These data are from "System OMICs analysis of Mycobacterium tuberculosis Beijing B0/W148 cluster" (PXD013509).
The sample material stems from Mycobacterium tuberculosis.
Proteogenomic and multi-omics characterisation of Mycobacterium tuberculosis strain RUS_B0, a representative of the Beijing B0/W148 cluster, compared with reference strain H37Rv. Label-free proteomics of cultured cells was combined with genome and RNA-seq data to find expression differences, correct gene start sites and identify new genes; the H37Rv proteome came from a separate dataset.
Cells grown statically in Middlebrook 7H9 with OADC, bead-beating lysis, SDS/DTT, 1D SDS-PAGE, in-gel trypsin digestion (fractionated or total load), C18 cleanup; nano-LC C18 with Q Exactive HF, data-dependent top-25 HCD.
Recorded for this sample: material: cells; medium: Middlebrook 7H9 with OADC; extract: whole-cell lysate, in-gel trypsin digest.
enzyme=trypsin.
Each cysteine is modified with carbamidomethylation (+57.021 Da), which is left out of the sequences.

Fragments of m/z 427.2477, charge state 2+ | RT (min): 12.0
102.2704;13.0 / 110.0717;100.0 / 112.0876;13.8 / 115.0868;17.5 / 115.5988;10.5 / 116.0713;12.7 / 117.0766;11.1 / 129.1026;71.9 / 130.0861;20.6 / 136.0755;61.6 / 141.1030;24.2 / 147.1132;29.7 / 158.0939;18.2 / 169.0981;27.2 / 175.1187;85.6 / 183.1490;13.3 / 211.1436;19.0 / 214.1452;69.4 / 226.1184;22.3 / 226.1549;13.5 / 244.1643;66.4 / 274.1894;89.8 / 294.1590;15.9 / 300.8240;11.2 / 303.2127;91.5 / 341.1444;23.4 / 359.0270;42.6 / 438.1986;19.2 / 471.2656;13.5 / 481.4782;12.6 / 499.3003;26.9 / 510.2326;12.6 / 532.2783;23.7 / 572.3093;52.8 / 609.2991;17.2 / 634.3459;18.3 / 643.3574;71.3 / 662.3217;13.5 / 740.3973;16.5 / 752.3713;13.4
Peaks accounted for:
112.0876	R-NH3 immonium
158.0939	y1-NH3
175.1187	y1
183.1490	a2
211.1436	b2
226.1184	internal-PAG
303.2127	y2
341.1444	internal-AGPD
438.1986	internal-PAGPD
572.3093	y5
643.3574	y6
740.3973	y7
Call: LPAGPDKR (0.99)
PTMs: none; Precursor mass error: -1.1 ppm; Backbone bonds with an ion: 5 of 7; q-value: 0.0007; Measured neutral mass: 852.481 Da; Residues the ladder does not order: G4-D6